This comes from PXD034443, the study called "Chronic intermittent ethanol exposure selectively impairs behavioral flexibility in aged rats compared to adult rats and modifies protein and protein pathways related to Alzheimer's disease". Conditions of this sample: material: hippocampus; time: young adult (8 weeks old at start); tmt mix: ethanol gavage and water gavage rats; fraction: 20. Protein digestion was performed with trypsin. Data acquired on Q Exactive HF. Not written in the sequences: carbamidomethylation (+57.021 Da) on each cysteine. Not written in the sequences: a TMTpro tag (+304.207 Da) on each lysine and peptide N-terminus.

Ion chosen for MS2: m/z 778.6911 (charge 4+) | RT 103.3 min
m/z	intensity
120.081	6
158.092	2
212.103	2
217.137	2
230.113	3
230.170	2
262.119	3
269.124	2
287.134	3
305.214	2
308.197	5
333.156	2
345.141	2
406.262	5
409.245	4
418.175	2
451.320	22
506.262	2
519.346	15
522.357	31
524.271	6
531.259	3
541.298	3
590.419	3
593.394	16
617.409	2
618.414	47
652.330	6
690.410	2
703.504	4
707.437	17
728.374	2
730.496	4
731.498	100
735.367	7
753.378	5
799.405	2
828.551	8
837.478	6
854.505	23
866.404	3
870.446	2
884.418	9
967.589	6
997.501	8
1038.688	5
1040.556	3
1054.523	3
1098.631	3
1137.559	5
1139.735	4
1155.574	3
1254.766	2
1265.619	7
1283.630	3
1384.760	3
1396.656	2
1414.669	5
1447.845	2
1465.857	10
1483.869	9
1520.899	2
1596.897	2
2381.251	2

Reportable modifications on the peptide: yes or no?
None to report.

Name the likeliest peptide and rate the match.
TIVLPPLTDQTMIGTQMIFNAAK (prob. 0.99)

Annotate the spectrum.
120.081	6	imm(F)
158.092	2	?
212.103	2	int. QT-18
217.137	2	?
230.113	3	int. QT
230.170	2	?
262.119	3	int. FN
269.124	2	int. GTQ-18
287.134	3	int. GTQ
305.214	2	intact tag
308.197	5	int. LPP
333.156	2	int. FNA
345.141	2	int. TDQ
406.262	5	b1
409.245	4	int. PPLT
418.175	2	int. GTQM
451.320	22	y1
506.262	2	?
519.346	15	b2
522.357	31	y2
524.271	6	int. PPLTD
531.259	3	?
541.298	3	?
590.419	3	a3
593.394	16	y3
617.409	2	?
618.414	47	b3
652.330	6	int. PPLTDQ
690.410	2	y4-17
703.504	4	a4
707.437	17	y4
728.374	2	?
730.496	4	?
731.498	100	b4
735.367	7	?
753.378	5	?
799.405	2	?
828.551	8	b5
837.478	6	y5-17
854.505	23	y5
866.404	3	?
870.446	2	?
884.418	9	?
967.589	6	y6
997.501	8	?
1038.688	5	b7
1040.556	3	?
1054.523	3	?
1098.631	3	y7
1137.559	5	?
1139.735	4	b8
1155.574	3	?
1254.766	2	b9
1265.619	7	?
1283.630	3	?
1384.760	3	y10
1396.656	2	?
1414.669	5	?
1447.845	2	?
1465.857	10	b11-18
1483.869	9	b11
1520.899	2	?
1596.897	2	b12-18
2381.251	2	y19

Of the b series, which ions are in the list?
b1, b2, b3, b4, b5, b7, b8, b9 and b11.

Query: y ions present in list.
y1, y2, y3, y4, y5, y6, y7, y10 and y19.

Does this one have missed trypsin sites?
Count: 0.

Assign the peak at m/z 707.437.
For m/z 707.437, the assignment is y4: the last 4 residues (NAAK), charge 1+.